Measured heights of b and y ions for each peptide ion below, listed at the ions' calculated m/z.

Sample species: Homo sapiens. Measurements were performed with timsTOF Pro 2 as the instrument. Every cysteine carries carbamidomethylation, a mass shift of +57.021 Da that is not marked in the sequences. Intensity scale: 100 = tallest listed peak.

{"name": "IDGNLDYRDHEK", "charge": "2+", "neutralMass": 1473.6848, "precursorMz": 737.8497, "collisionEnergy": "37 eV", "peaks": {"400.18": [100.00, "b4"],"413.21": [89.40, "y3"],"847.41": [16.66, "y6"],"962.43": [95.46, "y7"],"1062.49": [72.71, "b9"],"1246.58": [53.03, "y10"],"1361.61": [37.89, "y11"]}}

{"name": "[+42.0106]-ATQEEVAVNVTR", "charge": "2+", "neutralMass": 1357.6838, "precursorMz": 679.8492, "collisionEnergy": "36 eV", "peaks": {"343.16": [73.24, "b3"],"472.20": [79.05, "b4"],"588.35": [43.02, "y5"],"659.38": [61.62, "y6"],"700.31": [100.00, "b6"],"1016.54": [74.41, "y9"],"1245.64": [36.04, "y11"]}}

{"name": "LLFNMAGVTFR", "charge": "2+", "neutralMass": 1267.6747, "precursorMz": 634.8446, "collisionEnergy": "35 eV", "peaks": {"322.19": [63.87, "y2"],"374.24": [66.16, "b3"],"423.24": [76.90, "y3"],"522.30": [7.69, "y4"],"579.32": [21.53, "y5"],"619.33": [48.46, "b5"],"650.36": [92.29, "y6"],"690.36": [36.16, "b6"],"781.40": [53.86, "y7"],"895.45": [100.00, "y8"],"1042.51": [31.54, "y9"],"1155.60": [9.23, "y10"]}}

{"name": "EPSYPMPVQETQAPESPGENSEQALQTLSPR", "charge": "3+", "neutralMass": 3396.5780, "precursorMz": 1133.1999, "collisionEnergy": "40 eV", "peaks": {"227.10": [93.21, "b2"],"272.17": [71.83, "y2"],"314.13": [93.21, "b3"],"359.20": [39.79, "y3"],"477.20": [97.07, "b4"],"573.34": [44.65, "y5"],"701.39": [64.06, "y6"],"705.29": [51.46, "b6"],"813.91": [83.50, "y15 2+"],"814.48": [46.61, "y7"],"885.52": [34.96, "y8"],"901.41": [53.42, "b8"],"970.47": [69.92, "y18 2+"],"1005.99": [44.65, "y19 2+"],"1013.57": [53.42, "y9"],"1070.02": [19.42, "y20 2+"],"1142.62": [8.74, "y10"],"1158.51": [51.46, "b10"],"1185.06": [55.32, "y22 2+"],"1229.65": [55.32, "y11"],"1343.69": [52.44, "y12"],"1347.15": [44.65, "y25 2+"],"1387.62": [51.46, "b12"],"1458.66": [100.00, "b13"],"1461.20": [53.42, "y27 2+"]}}